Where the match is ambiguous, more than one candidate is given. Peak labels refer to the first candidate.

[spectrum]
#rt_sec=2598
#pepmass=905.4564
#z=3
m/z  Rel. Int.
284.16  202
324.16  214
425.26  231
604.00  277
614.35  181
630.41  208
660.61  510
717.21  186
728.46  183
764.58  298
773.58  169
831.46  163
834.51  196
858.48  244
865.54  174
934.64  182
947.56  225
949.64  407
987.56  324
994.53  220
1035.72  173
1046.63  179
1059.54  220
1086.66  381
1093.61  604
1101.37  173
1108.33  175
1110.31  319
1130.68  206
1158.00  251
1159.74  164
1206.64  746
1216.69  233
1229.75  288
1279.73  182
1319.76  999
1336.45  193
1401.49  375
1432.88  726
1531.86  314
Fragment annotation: 324.16 (y3 +SM[+15.9949]A), 425.26 (y4 +T), 614.35 (b6), 994.53 (b10), 1093.61 (b11 +V), 1206.64 (b12 +I), 604.00 (b12^2+), 1319.76 (b13 +L), 660.61 (b13^2+), 1432.88 (b14 +L), 717.21 (b14^2+), 1531.86 (b15 +V), 834.51 (y9-18), 865.54 (b17-18^2+)
Proposed peptides: {"GDTVLQAGDHVILLVESDSVGAITSM[+15.9949]A": 0.90}
Modifications: oxidation on M26 | Matched intensity: 48% | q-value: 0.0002

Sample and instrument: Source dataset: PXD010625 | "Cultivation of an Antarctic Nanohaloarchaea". Proteins were proteolysed with trypsin. Instrument: Orbitrap Fusion Lumos. MS2 resolution: low (0.5 m/z tolerance).